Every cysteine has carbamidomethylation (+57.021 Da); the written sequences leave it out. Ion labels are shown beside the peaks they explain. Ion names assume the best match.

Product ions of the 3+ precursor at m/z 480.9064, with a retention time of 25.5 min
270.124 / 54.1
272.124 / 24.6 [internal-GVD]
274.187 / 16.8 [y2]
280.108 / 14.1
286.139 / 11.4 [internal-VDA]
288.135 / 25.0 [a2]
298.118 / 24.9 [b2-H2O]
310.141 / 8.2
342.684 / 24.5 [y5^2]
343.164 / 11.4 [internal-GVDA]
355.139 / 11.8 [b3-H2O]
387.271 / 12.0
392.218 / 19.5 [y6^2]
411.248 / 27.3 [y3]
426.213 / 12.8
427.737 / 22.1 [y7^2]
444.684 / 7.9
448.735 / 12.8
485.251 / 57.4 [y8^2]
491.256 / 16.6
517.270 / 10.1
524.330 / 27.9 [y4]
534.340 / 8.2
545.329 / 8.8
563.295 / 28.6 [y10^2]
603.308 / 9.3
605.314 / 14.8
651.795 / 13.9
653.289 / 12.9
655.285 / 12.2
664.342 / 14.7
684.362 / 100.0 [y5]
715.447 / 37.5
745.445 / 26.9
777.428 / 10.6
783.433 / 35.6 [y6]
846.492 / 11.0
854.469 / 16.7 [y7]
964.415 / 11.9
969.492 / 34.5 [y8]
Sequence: EWGVDAVCLHVR
Estimated confidence: 99%
Elemental formula: C63H97N19O18S; Calculated monoisotopic mass: 1439.6980 Da; Precursor error: -0.4 ppm; Explained intensity: 60%; Species: Myxococcus xanthus; Neutral mass: 1439.697 Da; Order not fixed by the main ion series: E1-W2, G3-V4, V11-R12

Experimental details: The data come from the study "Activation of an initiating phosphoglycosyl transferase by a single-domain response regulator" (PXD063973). Sample: Myxococcus xanthus DK 1622. Recorded for this sample: strain: DK1622 background; material: cells. Peptides were generated by digestion with trypsin. Data were collected with HCD fragmentation on Orbitrap Exploris 480.